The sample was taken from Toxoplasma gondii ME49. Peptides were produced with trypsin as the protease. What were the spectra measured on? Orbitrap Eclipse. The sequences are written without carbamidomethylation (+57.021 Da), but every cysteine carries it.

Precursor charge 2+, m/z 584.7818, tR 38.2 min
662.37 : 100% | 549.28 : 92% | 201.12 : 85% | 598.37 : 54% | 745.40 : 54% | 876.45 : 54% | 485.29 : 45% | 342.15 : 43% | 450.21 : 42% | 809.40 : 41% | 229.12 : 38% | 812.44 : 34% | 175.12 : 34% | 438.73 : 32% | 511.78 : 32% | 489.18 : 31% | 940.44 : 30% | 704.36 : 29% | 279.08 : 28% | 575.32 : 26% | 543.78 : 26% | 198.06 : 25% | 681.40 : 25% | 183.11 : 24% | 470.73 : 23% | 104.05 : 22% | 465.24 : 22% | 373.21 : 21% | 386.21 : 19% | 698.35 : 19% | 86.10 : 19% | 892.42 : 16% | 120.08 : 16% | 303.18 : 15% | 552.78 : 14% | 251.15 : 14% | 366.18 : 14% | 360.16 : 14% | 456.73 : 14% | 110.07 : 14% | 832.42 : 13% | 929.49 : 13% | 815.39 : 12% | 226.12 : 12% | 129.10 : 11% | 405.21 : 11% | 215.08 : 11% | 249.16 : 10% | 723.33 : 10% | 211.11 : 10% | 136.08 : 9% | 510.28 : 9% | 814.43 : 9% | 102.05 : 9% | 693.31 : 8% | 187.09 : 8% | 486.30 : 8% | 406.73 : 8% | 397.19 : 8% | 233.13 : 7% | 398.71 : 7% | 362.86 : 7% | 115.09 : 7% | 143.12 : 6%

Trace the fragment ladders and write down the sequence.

Neutral mass 1167.549 Da (precursor m/z 584.7818, 2+).

y ions, from the C-terminus, starting at water plus a proton (19.018):
y1 175.12: +156.10 = R
y2 303.18: +128.06 = Q
y3 450.21: +147.03 = M(+15.99)
y4 549.28: +99.07 = V
y5 662.37: +113.09 = L/I
y6 809.40: +147.03 = M(+15.99)
y7 940.44: +131.04 = M
Step from the final y ion to the whole peptide (MH+): 228.12 = a mass that would fit D + L/I, or E + V

Reading from the N-terminal end, the b series starts at a proton (1.007):
b2 229.12: +228.11 = a mass that would fit D + L/I, or E + V, or M + P
b3 360.16: +131.04 = M

From these steps alone: <228.11>MM[Oxidation]LVM[Oxidation]QR. Each L may be isoleucine.

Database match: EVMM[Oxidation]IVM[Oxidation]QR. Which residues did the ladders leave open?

228.11: EV, 228.111 by calculation
Calculated mass 1167.545 Da; observed 1167.549 Da.

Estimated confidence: 0.99
Assignments:
- 86.10: immonium L/I
- 102.05: a1
- 104.05: immonium M
- 175.12: y1
- 201.12: a2
- 211.11: b2-H2O
- 229.12: b2
- 279.08: MM[Oxidation] internal
- 303.18: y2
- 342.15: b3-H2O
- 360.16: b3
- 373.21: y6-CH4SO^2+
- 386.21: y3-CH4SO
- 405.21: y6^2+
- 438.73: y7-CH4SO^2+
- 450.21: y3
- 470.73: y7^2+
- 485.29: y4-CH4SO
- 489.18: b4-H2O
- 549.28: y4
- 552.78: p-CH4SO^2+
- 598.37: y5-CH4SO
- 662.37: y5
- 745.40: y6-CH4SO
- 809.40: y6
- 876.45: y7-CH4SO
- 940.44: y7